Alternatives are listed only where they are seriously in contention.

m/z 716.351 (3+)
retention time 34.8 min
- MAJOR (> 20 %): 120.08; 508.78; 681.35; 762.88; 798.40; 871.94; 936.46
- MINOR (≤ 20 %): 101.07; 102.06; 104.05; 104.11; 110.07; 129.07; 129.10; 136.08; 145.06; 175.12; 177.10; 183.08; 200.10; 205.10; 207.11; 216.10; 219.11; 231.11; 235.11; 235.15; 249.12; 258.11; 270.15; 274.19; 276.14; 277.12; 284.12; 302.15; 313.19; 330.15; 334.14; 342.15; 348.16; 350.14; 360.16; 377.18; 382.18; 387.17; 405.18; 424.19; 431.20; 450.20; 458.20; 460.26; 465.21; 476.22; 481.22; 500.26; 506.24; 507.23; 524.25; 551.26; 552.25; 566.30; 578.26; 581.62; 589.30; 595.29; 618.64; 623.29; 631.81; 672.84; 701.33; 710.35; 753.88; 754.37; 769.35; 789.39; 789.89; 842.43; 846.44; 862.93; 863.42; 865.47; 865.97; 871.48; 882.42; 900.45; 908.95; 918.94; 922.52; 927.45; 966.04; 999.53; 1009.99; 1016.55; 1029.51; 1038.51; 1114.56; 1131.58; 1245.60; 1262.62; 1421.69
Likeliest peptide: AGFEFAYVMDGLKEERER
Confidence: secure
Other candidates: nothing close
Mods: none | Chemical formula: C95H143N25O30S | Theoretical neutral mass: 2146.0153 Da | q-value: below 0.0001 | Protein: Elongation factor 1-alpha (tuf, Q6LXI1) | Order not fixed by the main ion series: G11-L12, K13-E14, R16-E17
What each peak is:
mz,ion
101.07,a2
102.06,E immonium
104.05,M immonium
120.08,F immonium
129.07,b2
136.08,Y immonium
175.12,y1
177.10,internal GF-CO
205.10,internal GF
207.11,internal AY-CO
219.11,internal FA
235.11,internal AY
249.12,internal FE-CO
276.14,b3
277.12,internal FE
330.15,internal EFA-H2O
334.14,internal GFE
348.16,internal EFA
377.18,a4
382.18,internal FAY
387.17,b4-H2O
405.18,b4
424.19,internal FEF
460.26,y3
500.26,y8-NH3(2+)
508.78,y8(2+)
524.25,a5
552.25,b5
566.30,y9(2+)
589.30,y4
595.29,a6
623.29,b6
631.81,y10(2+)
672.84,y11-NH3(2+)
681.35,y11(2+)
701.33,y5-NH3
710.35,precursor-H2O(3+)
753.88,y12-H2O(2+)
754.37,y12-NH3(2+)
762.88,y12(2+)
789.39,y13-H2O(2+)
789.89,y13-NH3(2+)
798.40,y13(2+)
846.44,y6
862.93,y14-H2O(2+)
863.42,y14-NH3(2+)
871.94,y14(2+)
927.45,y15-H2O(2+)
936.46,y15(2+)
999.53,y8-NH3
1009.99,y16(2+)
1016.55,y8
1038.51,y17(2+)
1114.56,y9-NH3
1131.58,y9
1245.60,y10-NH3
1262.62,y10

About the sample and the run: The study's record names Nitratidesulfovibrio vulgaris str. Hildenborough and Methanococcus maripaludis S2. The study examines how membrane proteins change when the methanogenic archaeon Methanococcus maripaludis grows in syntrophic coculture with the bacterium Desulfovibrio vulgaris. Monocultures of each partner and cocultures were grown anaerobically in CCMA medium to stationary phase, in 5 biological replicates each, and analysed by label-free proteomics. Sample conditions: material: whole cells; medium: CCMA medium, anaerobic, 37 °C; time: stationary phase. enzyme=trypsin. Spectra were acquired by HCD fragmentation; the instrument was Orbitrap Exploris 480.